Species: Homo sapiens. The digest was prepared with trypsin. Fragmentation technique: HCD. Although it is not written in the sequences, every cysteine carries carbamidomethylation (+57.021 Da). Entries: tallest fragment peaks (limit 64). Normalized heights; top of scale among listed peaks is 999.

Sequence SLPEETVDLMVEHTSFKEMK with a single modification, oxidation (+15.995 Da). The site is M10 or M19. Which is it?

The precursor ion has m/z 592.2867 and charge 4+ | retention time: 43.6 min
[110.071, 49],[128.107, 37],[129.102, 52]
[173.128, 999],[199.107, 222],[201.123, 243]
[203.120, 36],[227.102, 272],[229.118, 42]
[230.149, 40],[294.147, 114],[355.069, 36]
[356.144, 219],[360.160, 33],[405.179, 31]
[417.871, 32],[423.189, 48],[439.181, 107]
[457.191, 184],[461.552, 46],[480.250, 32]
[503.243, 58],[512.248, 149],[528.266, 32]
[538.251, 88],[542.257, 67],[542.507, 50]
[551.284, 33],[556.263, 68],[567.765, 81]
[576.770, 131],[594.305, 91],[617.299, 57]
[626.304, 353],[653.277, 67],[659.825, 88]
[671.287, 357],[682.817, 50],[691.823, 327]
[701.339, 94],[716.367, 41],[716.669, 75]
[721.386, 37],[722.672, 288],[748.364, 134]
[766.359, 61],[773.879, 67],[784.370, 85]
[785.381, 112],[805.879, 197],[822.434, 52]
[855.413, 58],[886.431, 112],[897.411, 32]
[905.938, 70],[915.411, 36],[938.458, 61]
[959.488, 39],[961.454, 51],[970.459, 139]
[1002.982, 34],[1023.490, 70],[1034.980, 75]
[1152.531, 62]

The modification lies on M19, hence SLPEETVDLMVEHTSFKEM[+15.9949]K. The ion evidence from y8^2+ at 512.248, y9^2+ at 576.770 and y10^2+ at 626.304 matches a modified M19 and not a modification on M10.

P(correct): 99%
Matched peaks:
y2 294.147
y3 423.189
y4 551.284
y6 785.381
y7 886.431
y8 1023.490
y8^2+ 512.248
y9 1152.531
y9^2+ 576.770
y10^2+ 626.304
y10^3+ 417.871
y11^2+ 691.823
y11^3+ 461.552
y12^2+ 748.364
y13^2+ 805.879
y14^2+ 855.413
y15^2+ 905.938
y16^2+ 970.459
y17^2+ 1034.980
y18^3+ 722.672
y18^4+ 542.257
b2 201.123
b5 556.263
y1-H2O 129.102
y2-CH4SO 230.149
y3-H2O 405.179
y6-CH4SO 721.386
y7-CH4SO 822.434
y8-CH4SO 959.488
y8-CH4SO^2+ 480.250
y8-H2O^2+ 503.243
y9-H2O^2+ 567.765
y10-CH4SO^2+ 594.305
y10-H2O^2+ 617.299
y11-CH4SO^2+ 659.825
y11-H2O^2+ 682.817
y12-CH4SO^2+ 716.367
y13-CH4SO^2+ 773.879
y16-CH4SO^2+ 938.458
y16-H2O^2+ 961.454
y17-CH4SO^2+ 1002.982
b5-H2O 538.251
a2 173.128
a5 528.266
internal-PE-CO 199.107
internal-PE 227.102
internal-DL 229.118
internal-PEE 356.144
internal-DLM 360.160
internal-PEET 457.191
internal-PEETVD 671.287
imm. H 110.071
y18^4+ isotope 542.507